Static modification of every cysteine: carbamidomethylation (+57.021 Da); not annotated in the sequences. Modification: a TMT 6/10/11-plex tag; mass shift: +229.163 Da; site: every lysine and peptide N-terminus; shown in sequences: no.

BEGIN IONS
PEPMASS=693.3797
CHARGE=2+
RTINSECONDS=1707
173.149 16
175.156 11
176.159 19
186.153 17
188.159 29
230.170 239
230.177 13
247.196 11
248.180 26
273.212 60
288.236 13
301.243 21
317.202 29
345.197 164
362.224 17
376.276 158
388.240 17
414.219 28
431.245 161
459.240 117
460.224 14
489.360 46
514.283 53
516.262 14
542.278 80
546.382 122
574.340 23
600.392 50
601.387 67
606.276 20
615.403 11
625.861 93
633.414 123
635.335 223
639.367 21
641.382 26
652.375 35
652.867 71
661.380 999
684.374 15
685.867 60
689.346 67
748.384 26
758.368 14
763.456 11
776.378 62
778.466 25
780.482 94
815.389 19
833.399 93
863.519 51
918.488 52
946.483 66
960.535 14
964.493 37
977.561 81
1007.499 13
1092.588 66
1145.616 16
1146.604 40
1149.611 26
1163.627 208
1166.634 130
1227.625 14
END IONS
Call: DNM[Oxidation]FSGLK
Chance of being right: 99%
Calculated mass: 1384.7426 Da; Precursor mass error: +1.6 ppm; Matched intensity: 62%; Backbone bonds with an ion: 7 of 7; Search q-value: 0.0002; Taxon: Rattus norvegicus; Residues the ladder does not order: none
Fragment assignments: 230.170 [tag ion], 317.202 [a1], 345.197 [b1], 376.276 [y1], 431.245 [a2], 459.240 [b2], 489.360 [y2], 542.278 [b3-CH4SO], 546.382 [y3], 606.276 [b3], 615.403 [y4-H2O], 633.414 [y4], 661.380 [prec-CH4SO^2+], 684.374 [prec-H2O^2+], 689.346 [b4-CH4SO], 763.456 [y5-NH3], 776.378 [b5-CH4SO], 780.482 [y5], 833.399 [b6-CH4SO], 863.519 [y6-CH4SO], 946.483 [b7-CH4SO], 977.561 [y7-CH4SO]

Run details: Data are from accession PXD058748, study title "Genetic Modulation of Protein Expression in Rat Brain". The biological source of the sample is Rattus norvegicus. Brain proteomes of two parental rat strains and 29 HXB/BXH recombinant inbred strains were profiled by TMT-based proteomics to map genetic regulation of protein expression. Runs are fractions of pooled TMT-labelled samples, so individual strains are mixed within each run. Recorded for this sample: material: whole brain. Peptides were produced with trypsin as the protease. Instrument: Orbitrap Fusion, HCD.